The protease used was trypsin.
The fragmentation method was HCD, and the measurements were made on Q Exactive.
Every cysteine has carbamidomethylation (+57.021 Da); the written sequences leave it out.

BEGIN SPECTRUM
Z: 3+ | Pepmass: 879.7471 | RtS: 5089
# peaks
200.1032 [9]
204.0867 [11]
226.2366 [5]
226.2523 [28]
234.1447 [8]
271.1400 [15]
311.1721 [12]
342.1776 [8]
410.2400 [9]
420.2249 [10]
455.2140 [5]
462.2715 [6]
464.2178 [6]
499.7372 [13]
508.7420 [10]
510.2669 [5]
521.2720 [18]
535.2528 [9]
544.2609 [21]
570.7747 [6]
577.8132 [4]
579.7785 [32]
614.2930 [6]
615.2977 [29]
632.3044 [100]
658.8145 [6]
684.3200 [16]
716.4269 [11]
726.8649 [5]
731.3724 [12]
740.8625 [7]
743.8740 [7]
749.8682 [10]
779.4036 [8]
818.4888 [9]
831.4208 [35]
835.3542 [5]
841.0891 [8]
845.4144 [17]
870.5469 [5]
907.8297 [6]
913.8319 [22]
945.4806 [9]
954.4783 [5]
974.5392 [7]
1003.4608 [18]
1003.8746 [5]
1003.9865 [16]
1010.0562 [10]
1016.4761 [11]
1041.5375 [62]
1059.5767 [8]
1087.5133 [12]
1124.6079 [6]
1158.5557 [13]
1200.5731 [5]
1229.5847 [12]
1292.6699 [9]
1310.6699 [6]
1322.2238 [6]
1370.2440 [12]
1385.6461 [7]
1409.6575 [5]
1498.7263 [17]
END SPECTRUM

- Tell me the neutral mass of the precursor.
  (m/z − 1.00728) × 3 = 2636.219 Da.

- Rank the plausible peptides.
  1. SSNRPSAASSAAAASS[Phospho]LPVNVPDWSK - 0.85
2. SSNRPSAASSAAAAS[Phospho]SLPVNVPDWSK - 0.15

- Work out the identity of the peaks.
  234.1447 [y2]; 420.2249 [y3]; 535.2528 [y4]; 632.3044 [y5]; 731.3724 [y6]; 845.4144 [y7]; 1041.5375 [y9]; 521.2720 [y9++]; 577.8132 [y10++]; 1016.4761 [b11]; 508.7420 [b11++]; 1087.5133 [b12]; 544.2609 [b12++]; 1158.5557 [b13]; 579.7785 [b13++]; 1229.5847 [b14]; 615.2977 [b14++]; 658.8145 [b15++]; 614.2930 [y5-H2O]; 1310.6699 [y12-H3PO4]; 464.2178 [b10-H2O++]; 499.7372 [b11-H2O++]; 570.7747 [b13-H2O++]; 1385.6461 [b16-H3PO4]; 1498.7263 [b17-H3PO4]; 749.8682 [b17-H3PO4++]; 954.4783 [b21-H3PO4++]; 311.1721 [int. PVN]; 410.2400 [int. PVNV]

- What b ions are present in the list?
  b11, b12, b13, b14 and b15.

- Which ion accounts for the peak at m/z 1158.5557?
  The m/z 1158.5557 peak is b13, meaning the first 13 residues (SSNRPSAASSAAA), charge 1+.